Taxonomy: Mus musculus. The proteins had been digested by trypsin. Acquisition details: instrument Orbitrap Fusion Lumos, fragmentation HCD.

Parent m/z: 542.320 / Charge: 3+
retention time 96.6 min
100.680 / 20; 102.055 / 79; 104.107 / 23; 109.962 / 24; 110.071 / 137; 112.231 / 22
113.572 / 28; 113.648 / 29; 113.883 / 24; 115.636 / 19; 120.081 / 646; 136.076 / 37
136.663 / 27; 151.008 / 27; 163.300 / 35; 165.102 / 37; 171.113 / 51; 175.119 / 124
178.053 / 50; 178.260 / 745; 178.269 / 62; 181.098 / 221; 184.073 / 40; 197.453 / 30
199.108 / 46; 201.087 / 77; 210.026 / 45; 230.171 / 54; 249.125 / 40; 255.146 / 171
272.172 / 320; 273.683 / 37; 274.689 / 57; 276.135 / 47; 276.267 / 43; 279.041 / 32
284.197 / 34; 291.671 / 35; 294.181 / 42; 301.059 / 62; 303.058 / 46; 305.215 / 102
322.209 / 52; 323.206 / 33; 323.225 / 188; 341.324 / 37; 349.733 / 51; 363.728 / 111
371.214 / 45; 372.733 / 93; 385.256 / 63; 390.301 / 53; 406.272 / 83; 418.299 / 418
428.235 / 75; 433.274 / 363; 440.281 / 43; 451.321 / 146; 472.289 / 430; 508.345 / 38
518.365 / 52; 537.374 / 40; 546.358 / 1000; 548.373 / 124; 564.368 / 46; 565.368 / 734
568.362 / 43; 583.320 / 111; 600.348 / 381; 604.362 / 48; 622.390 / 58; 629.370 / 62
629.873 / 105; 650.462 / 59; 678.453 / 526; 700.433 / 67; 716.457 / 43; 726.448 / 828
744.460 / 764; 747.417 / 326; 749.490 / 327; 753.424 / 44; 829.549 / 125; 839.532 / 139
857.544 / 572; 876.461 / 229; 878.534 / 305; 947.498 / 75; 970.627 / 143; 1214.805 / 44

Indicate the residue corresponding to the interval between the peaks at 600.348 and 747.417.
They sit 147.069 apart, and that matches phenylalanine (F) (residue mass 147.068).

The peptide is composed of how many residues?
The peptide has 11 residues.

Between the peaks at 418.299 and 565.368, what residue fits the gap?
Spacing 147.069 -> phenylalanine (F), residue mass 147.068.

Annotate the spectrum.
- 565.368: b2
- 120.081: immonium F
- 678.453: b3
- 472.289: y4
- 418.299: b1
- 600.348: y5
- 749.490: b4
- 747.417: y6
- 272.172: y2
- 878.534: b5
- 876.461: y7
- 255.146: y2-17
- 175.119: y1
- 583.320: y5-17
- 305.215: whole tag
- 102.055: immonium E
- 947.498: y8
- 385.256: y3
- 650.462: a3
- 390.301: a1
- 537.374: a2
- 291.671: y5-18^2

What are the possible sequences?
(+304.21)-LFLAEFQSIPR
Certainty: 0.99

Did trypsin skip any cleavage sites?
No site was missed.

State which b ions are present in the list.
b1, b2, b3, b4 and b5.

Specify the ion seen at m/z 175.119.
The peak at m/z 175.119 is y1: the last residue (R), charge 1+.

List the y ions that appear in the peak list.
y1, y2, y3, y4, y5, y6, y7 and y8.